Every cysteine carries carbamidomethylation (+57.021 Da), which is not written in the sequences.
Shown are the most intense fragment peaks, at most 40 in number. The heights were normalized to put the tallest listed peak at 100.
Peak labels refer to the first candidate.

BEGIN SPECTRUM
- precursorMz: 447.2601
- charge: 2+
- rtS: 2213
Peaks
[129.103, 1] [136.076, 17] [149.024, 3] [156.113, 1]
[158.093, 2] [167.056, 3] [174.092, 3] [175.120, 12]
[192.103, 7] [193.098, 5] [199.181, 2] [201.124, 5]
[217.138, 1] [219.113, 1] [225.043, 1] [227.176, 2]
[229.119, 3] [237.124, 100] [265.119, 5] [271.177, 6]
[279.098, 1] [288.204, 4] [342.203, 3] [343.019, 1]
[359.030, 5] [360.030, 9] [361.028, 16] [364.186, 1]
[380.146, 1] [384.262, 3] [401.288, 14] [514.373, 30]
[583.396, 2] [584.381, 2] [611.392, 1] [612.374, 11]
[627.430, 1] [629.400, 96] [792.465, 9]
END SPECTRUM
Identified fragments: {"y1 +R": 175.120, "y2 +L": 288.204, "y3 +I": 401.288, "y4 +I": 514.373, "y5 +N[Deamidated]": 629.400, "y6 +Y": 792.465, "b2 +TY": 265.119, "b3 +N[Deamidated]": 380.146, "y1-NH3": 158.093, "y2-NH3": 271.177, "y3-NH3": 384.262, "y5-NH3": 612.374, "a2": 237.124, "II-CO internal": 199.181, "N[Deamidated]I-CO internal": 201.124, "II internal": 227.176, "N[Deamidated]I internal": 229.119, "YN[Deamidated] internal": 279.098, "N[Deamidated]II internal": 342.203, "Y immonium": 136.076}
Top hit: TYN[Deamidated]IILR [99%]
PTMs: deamidation on N3; Calculated mass: 892.5018 Da; Intensity explained: 83%; Bond coverage: 6 of 6; Source protein: cGMP-dependent protein kinase 1 (PRKG1, Q13976); Residues: 566-572; Organism: Homo sapiens; Measured neutral mass: 892.506 Da; Residues whose order the peaks leave open: none

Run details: Source organism: Homo sapiens. The proteins had been digested by trypsin. Fragmentation technique: HCD.